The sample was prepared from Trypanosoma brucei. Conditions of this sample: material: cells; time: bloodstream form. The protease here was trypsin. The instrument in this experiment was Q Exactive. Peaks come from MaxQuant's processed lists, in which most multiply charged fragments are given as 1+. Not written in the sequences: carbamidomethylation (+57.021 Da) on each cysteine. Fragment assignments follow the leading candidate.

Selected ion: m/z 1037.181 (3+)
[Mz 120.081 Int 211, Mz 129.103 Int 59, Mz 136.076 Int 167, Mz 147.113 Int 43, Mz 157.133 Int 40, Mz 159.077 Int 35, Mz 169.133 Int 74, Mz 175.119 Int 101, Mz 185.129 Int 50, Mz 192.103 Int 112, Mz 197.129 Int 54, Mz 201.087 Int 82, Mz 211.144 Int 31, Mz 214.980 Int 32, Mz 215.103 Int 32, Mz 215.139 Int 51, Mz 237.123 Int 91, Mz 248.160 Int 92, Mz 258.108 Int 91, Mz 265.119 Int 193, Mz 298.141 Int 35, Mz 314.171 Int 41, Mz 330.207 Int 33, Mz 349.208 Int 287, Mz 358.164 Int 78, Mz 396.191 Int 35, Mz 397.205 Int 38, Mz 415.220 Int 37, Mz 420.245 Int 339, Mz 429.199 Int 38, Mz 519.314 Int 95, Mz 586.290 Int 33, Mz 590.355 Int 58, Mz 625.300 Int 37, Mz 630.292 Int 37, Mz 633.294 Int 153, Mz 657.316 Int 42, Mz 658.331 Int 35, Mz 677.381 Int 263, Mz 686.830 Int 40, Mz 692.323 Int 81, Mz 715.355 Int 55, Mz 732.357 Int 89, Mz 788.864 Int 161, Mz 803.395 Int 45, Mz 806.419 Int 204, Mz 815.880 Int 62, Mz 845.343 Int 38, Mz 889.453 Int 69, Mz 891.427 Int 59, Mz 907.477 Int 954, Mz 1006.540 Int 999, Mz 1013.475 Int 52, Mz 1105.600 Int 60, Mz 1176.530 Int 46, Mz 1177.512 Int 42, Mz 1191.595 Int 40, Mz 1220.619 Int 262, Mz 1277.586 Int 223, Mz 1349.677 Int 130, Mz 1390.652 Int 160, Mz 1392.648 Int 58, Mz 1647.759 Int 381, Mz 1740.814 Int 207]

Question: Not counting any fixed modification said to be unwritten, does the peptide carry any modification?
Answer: None.

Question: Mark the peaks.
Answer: 147.113 = y1; 248.160 = y2; 349.208 = y3; 420.245 = y4; 519.314 = y5; 590.355 = y6; 677.381 = y7; 806.419 = y8; 907.477 = y9; 1006.540 = y10; 1105.600 = y11; 1220.619 = y12; 1349.677 = y13; 265.119 = b2; 1176.530 = b10; 1277.586 = b11; 1390.652 = b12; 788.864 = b14²⁺; 1647.759 = b15; 129.103 = y1-H2O; 889.453 = y9-H2O; 630.292 = b11-H2O²⁺; 686.830 = b12-H2O²⁺; 715.355 = b13-H2O²⁺; 815.880 = b15-NH3²⁺; 237.123 = a2; 157.133 = AL-CO internal; 159.077 = SA internal; 169.133 = PV-CO internal; 185.129 = AL internal; 197.129 = PV internal; 201.087 = EA internal; 215.103 = DV internal; 215.139 = TI internal; 258.108 = GEA internal; 314.171 = EAL internal; 415.220 = DVVT internal; 429.199 = ALED internal; 136.076 = immonium Y

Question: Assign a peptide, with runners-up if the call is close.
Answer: YTPVRPTDMDTIGEALEDVVTESAVATTK 99%

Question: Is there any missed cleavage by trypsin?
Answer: Missed cleavages: none.

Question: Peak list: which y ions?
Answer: y1, y2, y3, y4, y5, y6, y7, y8, y9, y10, y11, y12 and y13.